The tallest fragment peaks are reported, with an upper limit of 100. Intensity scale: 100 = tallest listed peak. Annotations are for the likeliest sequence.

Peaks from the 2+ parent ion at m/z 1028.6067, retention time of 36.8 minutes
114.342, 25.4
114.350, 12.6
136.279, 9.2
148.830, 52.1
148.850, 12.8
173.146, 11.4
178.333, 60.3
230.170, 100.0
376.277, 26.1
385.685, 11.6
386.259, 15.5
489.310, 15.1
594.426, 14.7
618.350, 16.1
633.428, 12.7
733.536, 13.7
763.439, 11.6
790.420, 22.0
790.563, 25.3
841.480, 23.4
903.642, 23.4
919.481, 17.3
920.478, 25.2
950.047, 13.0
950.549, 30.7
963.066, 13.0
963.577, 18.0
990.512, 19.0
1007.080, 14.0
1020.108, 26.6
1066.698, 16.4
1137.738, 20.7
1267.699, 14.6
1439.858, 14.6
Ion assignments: 230.170: whole tag, 376.277: y1, 489.310: b2, 618.350: b3, 733.536: y2, 790.420: b5, 790.563: y3, 903.642: y4, 919.481: b6, 990.512: b7, 1020.108: parent-NH3^2, 1066.698: y5, 1137.738: y6
Top hit: MK[TMT6plex]ETAEAYLGK[TMT6plex]K[TMT6plex] (near certain, 99%)
Modified residues: a TMT 6/10/11-plex tag on K2, a TMT 6/10/11-plex tag on K11 and a TMT 6/10/11-plex tag on K12
Molecular formula: C84[13C]12H161N18[15N]3O25S
Calculated mass: 2055.2007 Da
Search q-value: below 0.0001
Observed mass: 2055.199 Da
Order not shown by the fragments: M1-K2, T4-A5

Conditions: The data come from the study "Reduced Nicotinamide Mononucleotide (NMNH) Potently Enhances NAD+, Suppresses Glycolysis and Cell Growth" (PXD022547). Organism of origin: Homo sapiens. Sample conditions: material: cultured cells. Digestion enzyme: trypsin. Acquisition: HCD on Orbitrap Fusion Lumos.